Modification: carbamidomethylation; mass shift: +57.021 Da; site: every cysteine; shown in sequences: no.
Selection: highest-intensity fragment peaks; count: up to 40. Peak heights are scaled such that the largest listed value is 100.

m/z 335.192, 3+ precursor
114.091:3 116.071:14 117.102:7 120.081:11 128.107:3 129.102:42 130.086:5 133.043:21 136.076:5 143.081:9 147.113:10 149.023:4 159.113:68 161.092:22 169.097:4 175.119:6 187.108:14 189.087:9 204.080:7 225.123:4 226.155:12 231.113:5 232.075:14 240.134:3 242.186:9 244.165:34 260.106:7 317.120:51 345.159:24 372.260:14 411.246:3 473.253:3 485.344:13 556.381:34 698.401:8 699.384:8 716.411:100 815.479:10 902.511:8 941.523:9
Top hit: TSVCALKPK
Estimated confidence: firm, 99%
Lower-ranked matches: nothing close
Modified residues: only the fixed ones
Theoretical neutral mass: 1002.5532 Da
Intensity explained: 77%
Source protein: Guanine nucleotide-binding protein subunit beta-like protein 1 (GNB1L, Q9BYB4)
Location: 149-157
Measured neutral mass: 1002.554 Da
Residues the ladder does not order: none
Fragment annotation: {"y_6": 716.41, "internal-SV-CO": 159.11, "y_1-H2O": 129.10, "y_5": 556.38, "y_2": 244.17, "internal-CAL": 345.16, "a_2": 161.09, "immonium C(cam)": 133.04, "y_3": 372.26, "internal-CA": 232.08, "internal-SV": 187.11, "y_4": 485.34, "y_2-H2O": 226.16, "y_7": 815.48, "y_1": 147.11, "b_2": 189.09, "internal-LK": 242.19, "y_6-NH3": 699.38, "y_8": 902.51, "internal-CA-CO": 204.08, "internal-VC": 260.11, "y_1-NH3": 130.09, "internal-SV-H2O": 169.10, "internal-CALK": 473.25}

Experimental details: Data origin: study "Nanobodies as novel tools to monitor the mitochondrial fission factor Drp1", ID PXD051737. The origin of the sample is Homo sapiens. Digestion protease: trypsin. These spectra were measured on Q Exactive HF. Where isotope peaks gave a fragment's charge, it was converted to its singly charged m/z.